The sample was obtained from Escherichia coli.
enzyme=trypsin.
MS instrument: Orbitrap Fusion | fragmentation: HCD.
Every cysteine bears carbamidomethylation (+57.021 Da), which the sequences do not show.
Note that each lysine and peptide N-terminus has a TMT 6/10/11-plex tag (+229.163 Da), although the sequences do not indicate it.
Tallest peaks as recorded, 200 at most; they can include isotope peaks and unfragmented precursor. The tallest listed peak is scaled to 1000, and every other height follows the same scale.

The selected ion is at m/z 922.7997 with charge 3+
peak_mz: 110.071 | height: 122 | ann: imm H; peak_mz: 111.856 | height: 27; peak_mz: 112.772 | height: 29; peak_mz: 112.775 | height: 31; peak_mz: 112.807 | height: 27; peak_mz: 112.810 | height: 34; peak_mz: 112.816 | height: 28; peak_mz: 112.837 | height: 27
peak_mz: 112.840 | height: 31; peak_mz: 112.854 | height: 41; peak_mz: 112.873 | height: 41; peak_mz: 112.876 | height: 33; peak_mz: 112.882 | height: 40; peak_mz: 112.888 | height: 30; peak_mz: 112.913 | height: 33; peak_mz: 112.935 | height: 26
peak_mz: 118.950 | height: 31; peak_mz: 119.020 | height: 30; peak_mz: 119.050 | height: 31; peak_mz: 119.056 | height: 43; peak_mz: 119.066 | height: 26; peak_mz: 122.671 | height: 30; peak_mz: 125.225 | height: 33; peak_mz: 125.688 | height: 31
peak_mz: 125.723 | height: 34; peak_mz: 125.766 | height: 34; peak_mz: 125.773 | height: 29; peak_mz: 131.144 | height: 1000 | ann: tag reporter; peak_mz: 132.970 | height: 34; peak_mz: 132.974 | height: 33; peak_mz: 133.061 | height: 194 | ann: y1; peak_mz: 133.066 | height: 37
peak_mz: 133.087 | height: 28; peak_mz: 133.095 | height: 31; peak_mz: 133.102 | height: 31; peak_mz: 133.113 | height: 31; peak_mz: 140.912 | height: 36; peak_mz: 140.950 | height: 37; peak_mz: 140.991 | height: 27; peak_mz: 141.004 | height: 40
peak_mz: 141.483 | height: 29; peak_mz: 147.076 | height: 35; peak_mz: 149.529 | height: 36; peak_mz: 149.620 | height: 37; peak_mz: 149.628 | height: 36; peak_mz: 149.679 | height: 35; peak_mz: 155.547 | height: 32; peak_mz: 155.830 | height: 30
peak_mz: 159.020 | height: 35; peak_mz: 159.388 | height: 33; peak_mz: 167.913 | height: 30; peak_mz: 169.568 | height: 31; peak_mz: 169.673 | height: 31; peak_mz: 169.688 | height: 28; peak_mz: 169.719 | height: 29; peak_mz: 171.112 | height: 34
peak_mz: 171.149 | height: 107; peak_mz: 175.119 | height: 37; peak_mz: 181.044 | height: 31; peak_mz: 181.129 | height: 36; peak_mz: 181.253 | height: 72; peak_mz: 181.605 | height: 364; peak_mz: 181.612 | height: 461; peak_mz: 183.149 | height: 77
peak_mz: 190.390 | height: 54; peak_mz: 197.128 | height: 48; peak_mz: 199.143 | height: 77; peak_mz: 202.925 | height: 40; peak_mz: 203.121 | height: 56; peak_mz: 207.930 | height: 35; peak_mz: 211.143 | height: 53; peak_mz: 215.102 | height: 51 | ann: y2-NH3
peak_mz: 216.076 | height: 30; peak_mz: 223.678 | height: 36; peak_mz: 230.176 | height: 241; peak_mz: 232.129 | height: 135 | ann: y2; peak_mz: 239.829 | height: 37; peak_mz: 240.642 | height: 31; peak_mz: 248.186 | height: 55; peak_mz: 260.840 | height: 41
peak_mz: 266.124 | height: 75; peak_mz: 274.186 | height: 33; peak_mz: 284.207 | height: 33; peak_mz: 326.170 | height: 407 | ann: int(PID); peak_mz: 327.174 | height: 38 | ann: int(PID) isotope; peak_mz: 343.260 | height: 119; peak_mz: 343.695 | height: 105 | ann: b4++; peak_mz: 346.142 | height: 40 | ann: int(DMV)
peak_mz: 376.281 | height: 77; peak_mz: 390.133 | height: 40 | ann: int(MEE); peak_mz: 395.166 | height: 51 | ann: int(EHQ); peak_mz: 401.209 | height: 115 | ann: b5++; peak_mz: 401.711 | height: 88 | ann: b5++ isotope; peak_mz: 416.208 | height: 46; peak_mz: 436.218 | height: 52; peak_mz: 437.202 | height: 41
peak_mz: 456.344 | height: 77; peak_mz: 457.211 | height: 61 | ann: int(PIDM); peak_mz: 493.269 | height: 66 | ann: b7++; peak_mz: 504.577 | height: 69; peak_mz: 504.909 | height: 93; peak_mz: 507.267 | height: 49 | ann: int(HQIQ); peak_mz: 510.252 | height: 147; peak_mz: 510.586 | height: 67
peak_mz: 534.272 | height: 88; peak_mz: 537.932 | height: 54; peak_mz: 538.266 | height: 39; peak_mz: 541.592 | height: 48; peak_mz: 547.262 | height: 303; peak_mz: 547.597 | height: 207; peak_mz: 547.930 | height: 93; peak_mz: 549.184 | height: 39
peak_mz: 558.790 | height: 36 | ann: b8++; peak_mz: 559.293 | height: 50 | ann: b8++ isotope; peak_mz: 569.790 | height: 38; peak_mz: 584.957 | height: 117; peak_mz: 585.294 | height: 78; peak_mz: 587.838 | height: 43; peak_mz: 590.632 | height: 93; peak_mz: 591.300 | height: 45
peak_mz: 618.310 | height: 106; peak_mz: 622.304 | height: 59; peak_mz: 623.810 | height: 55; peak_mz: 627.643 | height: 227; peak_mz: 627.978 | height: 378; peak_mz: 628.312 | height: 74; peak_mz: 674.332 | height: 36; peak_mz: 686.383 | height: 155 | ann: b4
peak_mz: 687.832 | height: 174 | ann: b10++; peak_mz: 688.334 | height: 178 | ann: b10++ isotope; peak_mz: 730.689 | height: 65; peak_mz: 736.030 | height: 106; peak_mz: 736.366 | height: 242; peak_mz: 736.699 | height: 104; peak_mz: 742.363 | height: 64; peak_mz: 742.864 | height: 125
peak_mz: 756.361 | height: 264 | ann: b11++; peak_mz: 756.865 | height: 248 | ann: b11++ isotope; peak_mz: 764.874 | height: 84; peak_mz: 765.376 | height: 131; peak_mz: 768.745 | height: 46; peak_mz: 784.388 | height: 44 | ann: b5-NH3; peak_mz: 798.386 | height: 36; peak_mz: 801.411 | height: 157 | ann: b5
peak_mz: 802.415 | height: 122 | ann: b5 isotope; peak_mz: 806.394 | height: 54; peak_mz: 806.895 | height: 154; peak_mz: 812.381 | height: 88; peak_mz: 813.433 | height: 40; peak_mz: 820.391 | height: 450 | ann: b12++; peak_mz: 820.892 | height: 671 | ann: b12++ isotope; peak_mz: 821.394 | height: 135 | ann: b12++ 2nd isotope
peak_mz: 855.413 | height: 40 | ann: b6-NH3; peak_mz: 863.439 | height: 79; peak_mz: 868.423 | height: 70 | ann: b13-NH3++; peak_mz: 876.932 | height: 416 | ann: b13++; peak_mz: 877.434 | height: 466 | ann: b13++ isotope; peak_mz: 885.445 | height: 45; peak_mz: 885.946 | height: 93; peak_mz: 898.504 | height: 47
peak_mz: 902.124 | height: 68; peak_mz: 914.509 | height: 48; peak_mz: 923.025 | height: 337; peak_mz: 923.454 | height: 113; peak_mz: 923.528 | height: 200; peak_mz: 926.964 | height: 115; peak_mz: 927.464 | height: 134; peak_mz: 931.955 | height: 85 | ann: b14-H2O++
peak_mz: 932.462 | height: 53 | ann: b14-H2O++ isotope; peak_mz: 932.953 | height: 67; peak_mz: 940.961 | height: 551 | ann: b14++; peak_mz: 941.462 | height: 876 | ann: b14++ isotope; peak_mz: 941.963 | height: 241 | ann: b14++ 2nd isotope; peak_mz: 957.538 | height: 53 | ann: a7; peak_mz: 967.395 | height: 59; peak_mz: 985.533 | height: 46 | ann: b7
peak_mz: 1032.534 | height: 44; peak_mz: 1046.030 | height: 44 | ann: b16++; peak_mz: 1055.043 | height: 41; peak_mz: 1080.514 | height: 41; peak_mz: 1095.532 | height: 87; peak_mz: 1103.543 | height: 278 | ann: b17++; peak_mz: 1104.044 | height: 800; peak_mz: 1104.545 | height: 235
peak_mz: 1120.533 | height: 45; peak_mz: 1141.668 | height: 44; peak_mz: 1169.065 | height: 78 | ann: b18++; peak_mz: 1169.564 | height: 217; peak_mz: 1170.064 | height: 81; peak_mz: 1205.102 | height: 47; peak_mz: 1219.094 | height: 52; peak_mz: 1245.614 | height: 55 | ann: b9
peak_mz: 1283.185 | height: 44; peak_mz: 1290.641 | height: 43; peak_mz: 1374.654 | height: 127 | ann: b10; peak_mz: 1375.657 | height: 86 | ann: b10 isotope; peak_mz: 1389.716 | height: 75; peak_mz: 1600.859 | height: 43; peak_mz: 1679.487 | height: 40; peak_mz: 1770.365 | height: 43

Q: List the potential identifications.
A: {"RGQDDAIMEEHQIQPIDMVVVN": "99%"}

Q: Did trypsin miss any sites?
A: Missed sites: 1, after R1.

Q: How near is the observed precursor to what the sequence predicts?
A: The m/z should be 922.7966 in theory, so the error is +3.4 ppm.

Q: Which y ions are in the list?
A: y1 and y2.